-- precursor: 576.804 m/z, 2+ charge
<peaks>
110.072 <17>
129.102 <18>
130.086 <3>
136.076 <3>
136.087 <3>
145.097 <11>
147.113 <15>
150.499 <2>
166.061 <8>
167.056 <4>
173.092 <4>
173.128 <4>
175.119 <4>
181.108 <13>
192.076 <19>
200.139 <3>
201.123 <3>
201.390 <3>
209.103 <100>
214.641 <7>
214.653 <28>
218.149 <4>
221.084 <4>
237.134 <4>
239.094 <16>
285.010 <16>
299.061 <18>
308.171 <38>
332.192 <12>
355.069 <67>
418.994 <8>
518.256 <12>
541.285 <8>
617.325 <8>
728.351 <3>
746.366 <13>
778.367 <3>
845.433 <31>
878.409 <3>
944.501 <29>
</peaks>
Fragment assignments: 110.07 -> imm(H), 129.10 -> y1-H2O, 130.09 -> y1-NH3, 147.11 -> y1, 181.11 -> a2, 200.14 -> y2-H2O, 201.12 -> y2-NH3, 209.10 -> b2, 218.15 -> y2, 237.13 -> HV internal, 308.17 -> b3, 332.19 -> y3, 518.26 -> y5, 541.29 -> y10^2, 617.33 -> y6, 728.35 -> y7-H2O, 746.37 -> y7, 845.43 -> y8, 944.50 -> y9
Likeliest peptide: AHVVEVGENAK (confidence 0.99)
Modified residues: none; Formula: C49H81N15O17; Calculated monoisotopic mass: 1151.5935 Da; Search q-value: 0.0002; Order not fixed by the main ion series: G7-E8

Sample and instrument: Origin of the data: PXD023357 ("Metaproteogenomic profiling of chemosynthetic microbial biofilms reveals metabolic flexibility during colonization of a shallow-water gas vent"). The sample: organism: microbial mat metagenome (Epsilon- and Gammaproteobacteria); material: filamentous microbial biofilm; setting: shallow-water marine gas vent, about 3 m depth; extract: total protein, Laemmli buffer and urea, in-gel trypsin digest; method: label-free nanoLC-MS/MS, C18, Q Exactive HF, data-dependent acquisition. Peptides were generated by digestion with trypsin.